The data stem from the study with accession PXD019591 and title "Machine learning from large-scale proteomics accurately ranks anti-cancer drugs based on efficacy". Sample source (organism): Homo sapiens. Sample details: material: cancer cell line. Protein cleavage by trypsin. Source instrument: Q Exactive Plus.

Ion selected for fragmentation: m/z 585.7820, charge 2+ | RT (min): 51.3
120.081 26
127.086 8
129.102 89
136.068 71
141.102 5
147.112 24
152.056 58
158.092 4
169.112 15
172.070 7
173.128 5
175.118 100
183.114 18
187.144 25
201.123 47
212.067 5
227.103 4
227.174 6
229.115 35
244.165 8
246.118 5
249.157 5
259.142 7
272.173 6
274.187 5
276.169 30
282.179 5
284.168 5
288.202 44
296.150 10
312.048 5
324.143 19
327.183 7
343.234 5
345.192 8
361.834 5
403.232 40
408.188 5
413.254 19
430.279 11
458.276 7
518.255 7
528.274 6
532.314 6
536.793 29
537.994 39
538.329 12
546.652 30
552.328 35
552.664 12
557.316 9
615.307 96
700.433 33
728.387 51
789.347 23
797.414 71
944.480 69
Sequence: KFS[Phospho]IPDLDR
Assignment confidence: 99%
Modified residues: phosphorylation on S3; Precursor mass error: +1.1 ppm; Species: Homo sapiens
Explained peaks:
175.118 y1
403.232 y3
518.255 y4
615.307 y5
728.387 y6
276.169 b2
158.092 y1-17
797.414 y7-98
944.480 y8-98
259.142 b2-17
345.192 b3-98
458.276 b4-98
536.793 prec-98^2
201.123 DL-28 internal
229.115 DL internal
120.081 F immonium